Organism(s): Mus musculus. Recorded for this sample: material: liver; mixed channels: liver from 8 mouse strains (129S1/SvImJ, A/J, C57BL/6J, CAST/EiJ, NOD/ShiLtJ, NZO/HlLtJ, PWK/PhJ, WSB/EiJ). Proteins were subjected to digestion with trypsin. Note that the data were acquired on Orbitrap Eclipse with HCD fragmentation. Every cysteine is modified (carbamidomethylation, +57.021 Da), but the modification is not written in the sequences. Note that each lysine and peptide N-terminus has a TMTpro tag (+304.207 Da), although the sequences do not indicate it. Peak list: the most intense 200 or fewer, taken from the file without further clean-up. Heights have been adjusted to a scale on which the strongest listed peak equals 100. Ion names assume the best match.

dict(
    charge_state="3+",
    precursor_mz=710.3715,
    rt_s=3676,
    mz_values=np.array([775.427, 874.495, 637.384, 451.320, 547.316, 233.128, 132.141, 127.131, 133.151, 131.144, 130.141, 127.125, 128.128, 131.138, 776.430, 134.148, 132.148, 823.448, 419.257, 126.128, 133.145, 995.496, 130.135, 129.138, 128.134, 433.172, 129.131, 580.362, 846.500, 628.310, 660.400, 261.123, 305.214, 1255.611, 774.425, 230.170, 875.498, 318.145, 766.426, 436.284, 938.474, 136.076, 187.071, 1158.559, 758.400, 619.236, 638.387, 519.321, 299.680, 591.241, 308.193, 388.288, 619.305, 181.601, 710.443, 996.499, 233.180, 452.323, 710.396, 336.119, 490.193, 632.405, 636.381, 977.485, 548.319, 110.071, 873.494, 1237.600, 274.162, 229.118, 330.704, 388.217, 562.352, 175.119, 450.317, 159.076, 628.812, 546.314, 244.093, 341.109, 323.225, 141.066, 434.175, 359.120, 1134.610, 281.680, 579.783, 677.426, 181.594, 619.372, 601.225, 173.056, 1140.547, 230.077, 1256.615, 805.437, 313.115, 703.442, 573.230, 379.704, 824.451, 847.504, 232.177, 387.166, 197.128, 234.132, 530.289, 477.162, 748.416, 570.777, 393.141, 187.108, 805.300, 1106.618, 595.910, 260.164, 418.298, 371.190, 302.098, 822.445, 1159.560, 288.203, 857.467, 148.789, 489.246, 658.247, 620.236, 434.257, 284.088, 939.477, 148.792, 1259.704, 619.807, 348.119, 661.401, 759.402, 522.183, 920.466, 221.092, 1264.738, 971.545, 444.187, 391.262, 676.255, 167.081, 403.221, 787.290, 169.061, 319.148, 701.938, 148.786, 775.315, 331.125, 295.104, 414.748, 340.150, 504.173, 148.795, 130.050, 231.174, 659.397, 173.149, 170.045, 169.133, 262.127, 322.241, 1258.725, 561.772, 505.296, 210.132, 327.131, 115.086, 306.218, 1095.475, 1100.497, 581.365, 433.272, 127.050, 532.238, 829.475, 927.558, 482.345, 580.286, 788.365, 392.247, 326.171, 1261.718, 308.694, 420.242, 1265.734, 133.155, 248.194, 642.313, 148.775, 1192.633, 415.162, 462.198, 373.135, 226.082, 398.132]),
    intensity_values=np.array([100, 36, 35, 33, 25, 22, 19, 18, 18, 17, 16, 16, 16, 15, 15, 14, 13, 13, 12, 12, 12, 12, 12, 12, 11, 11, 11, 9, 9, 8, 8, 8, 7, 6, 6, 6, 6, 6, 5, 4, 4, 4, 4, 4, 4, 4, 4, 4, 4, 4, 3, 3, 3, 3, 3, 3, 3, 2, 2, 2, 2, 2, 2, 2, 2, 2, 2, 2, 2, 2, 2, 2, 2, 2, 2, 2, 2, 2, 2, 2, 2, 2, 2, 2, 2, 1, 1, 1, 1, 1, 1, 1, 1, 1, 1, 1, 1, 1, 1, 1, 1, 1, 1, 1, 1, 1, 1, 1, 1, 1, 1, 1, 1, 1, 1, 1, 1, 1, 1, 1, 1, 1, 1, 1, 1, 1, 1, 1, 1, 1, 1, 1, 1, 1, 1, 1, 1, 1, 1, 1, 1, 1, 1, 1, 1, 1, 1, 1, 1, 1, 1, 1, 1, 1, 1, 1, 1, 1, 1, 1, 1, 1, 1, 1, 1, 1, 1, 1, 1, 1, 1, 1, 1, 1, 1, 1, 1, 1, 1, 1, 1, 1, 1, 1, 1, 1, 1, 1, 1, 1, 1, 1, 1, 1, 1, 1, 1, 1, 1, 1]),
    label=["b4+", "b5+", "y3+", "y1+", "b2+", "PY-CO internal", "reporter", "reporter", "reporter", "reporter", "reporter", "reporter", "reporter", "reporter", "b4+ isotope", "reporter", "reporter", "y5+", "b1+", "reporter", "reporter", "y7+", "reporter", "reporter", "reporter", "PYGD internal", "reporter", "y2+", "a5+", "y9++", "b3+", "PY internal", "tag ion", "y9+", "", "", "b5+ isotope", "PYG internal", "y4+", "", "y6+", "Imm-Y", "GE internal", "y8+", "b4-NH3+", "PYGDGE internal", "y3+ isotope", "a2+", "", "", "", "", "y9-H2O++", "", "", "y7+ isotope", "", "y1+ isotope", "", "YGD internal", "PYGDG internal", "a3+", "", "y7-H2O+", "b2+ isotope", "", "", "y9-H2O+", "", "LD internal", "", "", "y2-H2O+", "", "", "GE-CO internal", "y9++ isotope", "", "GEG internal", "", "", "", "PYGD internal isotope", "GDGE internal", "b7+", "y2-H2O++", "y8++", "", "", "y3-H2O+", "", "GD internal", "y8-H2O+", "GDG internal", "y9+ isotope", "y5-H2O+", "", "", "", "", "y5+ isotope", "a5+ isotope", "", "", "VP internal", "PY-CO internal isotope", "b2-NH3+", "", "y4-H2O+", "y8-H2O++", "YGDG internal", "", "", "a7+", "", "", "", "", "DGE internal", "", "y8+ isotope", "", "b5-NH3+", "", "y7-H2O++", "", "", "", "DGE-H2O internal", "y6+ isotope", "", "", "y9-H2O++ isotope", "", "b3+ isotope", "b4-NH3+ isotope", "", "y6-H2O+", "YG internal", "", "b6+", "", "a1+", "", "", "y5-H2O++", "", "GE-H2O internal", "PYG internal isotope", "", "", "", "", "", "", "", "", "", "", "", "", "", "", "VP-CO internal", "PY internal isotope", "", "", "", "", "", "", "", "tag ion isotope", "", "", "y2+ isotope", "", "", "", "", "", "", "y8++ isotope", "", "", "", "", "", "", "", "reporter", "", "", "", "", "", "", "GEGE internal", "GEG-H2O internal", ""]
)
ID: NQLDVPYGDGEGEK, 99%
Share of listed intensity explained: 86%; Residues the ladder does not order: none